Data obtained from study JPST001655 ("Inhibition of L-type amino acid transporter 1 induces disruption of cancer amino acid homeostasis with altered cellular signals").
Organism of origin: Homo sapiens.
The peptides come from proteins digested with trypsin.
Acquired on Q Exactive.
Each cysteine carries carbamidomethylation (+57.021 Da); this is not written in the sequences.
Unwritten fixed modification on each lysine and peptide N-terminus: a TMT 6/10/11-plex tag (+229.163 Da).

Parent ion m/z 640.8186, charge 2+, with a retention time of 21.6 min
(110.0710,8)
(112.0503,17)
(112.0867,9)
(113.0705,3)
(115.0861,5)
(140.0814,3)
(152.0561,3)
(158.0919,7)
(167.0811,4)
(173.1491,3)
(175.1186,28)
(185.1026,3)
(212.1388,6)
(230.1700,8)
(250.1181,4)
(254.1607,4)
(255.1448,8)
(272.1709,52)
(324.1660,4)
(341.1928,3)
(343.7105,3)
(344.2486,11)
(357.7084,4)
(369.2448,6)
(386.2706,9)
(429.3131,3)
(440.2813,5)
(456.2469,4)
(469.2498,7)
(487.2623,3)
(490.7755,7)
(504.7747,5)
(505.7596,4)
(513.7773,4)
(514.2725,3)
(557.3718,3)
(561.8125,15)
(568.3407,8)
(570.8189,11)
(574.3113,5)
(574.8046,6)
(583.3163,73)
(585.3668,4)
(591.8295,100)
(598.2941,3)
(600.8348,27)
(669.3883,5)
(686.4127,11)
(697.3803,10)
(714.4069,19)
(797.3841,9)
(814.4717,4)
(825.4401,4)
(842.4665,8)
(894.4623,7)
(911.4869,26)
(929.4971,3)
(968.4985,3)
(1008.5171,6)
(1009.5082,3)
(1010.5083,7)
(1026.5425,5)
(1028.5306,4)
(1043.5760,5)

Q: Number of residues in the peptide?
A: 8 residues in total.

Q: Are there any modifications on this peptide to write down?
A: Yes. To be listed: phosphorylation on S6.

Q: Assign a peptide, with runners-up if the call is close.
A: RAQEQS[Phospho]PR [very high, 99%]

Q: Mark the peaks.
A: 112.0867 (Imm-R-NH3); 158.0919 (y1-NH3); 175.1186 (y1); 230.1700 (cleaved tag); 254.1607 (y2-H2O); 255.1448 (y2-NH3); 272.1709 (y2); 341.1928 (y3-H3PO4); 357.7084 (b4++); 386.2706 (b1); 429.3131 (a2); 440.2813 (b2-NH3); 456.2469 (b6-H3PO4++); 469.2498 (y4-H3PO4); 504.7747 (b7-H3PO4++); 557.3718 (a3); 568.3407 (b3-NH3); 585.3668 (b3); 591.8295 (precursor-H3PO4++); 598.2941 (y5-H3PO4); 686.4127 (a4); 697.3803 (b4-NH3); 714.4069 (b4); 797.3841 (y7-H3PO4); 814.4717 (a5); 825.4401 (b5-NH3); 842.4665 (b5); 911.4869 (b6-H3PO4)

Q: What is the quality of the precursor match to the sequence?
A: Against the calculated m/z of 640.8191, the error is -0.8 ppm.

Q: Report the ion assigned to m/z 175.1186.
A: The ion y1 gives the peak at m/z 175.1186; it corresponds to the last residue (R), charge 1+.

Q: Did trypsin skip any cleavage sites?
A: Yes, 1; the enzyme did not cut after R1.

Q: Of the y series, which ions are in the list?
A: y1 and y2.